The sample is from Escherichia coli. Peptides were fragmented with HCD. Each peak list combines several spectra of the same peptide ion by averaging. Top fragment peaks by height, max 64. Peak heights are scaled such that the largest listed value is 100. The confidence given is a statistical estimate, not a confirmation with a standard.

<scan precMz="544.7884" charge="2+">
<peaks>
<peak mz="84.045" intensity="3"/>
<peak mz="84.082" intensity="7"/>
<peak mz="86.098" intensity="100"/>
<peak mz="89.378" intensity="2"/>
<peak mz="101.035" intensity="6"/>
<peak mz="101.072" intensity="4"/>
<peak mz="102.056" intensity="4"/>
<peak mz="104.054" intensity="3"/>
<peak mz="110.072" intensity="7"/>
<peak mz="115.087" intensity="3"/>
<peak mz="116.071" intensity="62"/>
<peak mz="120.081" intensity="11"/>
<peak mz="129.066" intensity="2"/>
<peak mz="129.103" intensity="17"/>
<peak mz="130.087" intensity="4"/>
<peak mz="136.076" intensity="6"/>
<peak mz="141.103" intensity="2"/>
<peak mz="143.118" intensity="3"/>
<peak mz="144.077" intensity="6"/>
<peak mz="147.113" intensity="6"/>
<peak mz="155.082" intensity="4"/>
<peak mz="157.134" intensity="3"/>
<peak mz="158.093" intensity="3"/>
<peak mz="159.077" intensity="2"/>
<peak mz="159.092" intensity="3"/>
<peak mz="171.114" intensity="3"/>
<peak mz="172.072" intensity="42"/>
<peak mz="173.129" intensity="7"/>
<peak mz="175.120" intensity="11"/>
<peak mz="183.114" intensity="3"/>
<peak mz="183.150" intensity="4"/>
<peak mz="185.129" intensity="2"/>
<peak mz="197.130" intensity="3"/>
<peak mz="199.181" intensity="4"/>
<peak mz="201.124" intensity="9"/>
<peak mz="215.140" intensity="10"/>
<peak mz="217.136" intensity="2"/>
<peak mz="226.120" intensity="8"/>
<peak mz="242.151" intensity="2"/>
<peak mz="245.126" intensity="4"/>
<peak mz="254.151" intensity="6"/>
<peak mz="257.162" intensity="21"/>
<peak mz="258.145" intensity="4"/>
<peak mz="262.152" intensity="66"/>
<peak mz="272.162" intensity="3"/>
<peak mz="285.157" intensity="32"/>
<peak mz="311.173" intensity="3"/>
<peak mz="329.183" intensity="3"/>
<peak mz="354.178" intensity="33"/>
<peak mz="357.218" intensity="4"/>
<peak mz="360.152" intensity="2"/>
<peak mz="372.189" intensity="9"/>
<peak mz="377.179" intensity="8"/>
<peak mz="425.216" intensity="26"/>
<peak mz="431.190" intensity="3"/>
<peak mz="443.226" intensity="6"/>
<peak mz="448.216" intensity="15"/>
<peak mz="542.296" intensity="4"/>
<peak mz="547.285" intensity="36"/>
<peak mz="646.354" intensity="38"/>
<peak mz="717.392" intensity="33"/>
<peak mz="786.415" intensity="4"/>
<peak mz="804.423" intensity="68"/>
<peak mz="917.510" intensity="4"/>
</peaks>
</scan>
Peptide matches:
1) (carb)-GALSAVVADSR, probability 99%
Modifications: carbamylation on the N-terminus
Explained intensity: 77%
Bonds covered: 10 of 10
From protein: Large ribosomal subunit protein uL10 (rplJ, P0A7J3)
Protein's organism: Escherichia coli
Fragment matches: 86.098 [immonium L/I], 101.035 [b1], 143.118 [int. AV-CO], 144.077 [a2], 157.134 [int. AL-CO], 158.093 [y1-NH3], 159.077 [int. SA], 171.114 [int. AV], 172.072 [b2], 173.129 [int. LS-CO], 175.120 [y1], 183.114 [int. LS-H2O], 185.129 [int. AL], 201.124 [int. LS], 245.126 [y2-NH3], 254.151 [int. ALS-H2O], 257.162 [a3], 258.145 [int. SAV], 262.152 [y2], 272.162 [int. ALS], 285.157 [b3], 354.178 [b4-H2O], 357.218 [int. SAVV], 360.152 [y3-NH3], 372.189 [b4], 377.179 [y3], 425.216 [b5-H2O], 431.190 [y4-NH3], 443.226 [b5], 448.216 [y4], 542.296 [b6], 547.285 [y5], 646.354 [y6], 717.392 [y7], 786.415 [y8-H2O], 804.423 [y8], 917.510 [y9]